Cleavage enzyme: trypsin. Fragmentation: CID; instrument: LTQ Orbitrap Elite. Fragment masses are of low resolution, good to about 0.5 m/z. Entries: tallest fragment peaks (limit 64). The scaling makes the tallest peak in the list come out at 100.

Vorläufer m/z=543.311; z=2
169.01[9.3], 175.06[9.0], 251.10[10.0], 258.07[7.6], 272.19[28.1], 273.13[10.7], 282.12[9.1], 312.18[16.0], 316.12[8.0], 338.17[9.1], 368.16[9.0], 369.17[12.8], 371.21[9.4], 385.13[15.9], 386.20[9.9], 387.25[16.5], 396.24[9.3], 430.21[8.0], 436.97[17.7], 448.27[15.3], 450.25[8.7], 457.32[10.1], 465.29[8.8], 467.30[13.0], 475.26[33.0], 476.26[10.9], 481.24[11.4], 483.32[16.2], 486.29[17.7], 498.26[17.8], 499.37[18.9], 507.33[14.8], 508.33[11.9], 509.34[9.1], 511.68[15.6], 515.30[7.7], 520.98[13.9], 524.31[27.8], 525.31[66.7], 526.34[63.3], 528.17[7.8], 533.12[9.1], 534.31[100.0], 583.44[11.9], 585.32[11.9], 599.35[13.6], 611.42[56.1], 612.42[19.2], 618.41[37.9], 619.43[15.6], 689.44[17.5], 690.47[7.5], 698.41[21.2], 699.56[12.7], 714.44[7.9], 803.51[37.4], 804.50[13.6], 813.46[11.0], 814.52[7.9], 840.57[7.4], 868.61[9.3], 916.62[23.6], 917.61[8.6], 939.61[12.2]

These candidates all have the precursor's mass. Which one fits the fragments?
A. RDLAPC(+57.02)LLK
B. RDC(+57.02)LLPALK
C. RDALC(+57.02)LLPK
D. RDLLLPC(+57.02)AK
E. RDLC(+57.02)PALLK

Answer: D
Compare the matched b and y ions: 7 for A, 5 for B, 5 for C, 9 for D and 6 for E.

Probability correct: 95%
Identified fragments: 534.31 precursor-H2O++ | 611.42 b(5) | 475.26 y(4) | 272.19 b(2) | 612.42 b(5) M+1 | 498.26 b(4) | 385.13 b(3) | 939.61 b(8) | 583.44 a(5) | 476.26 y(4) M+1 | 868.61 b(7) | 368.16 b(3)-NH3 | 465.29 y(8)++ | 840.57 a(7)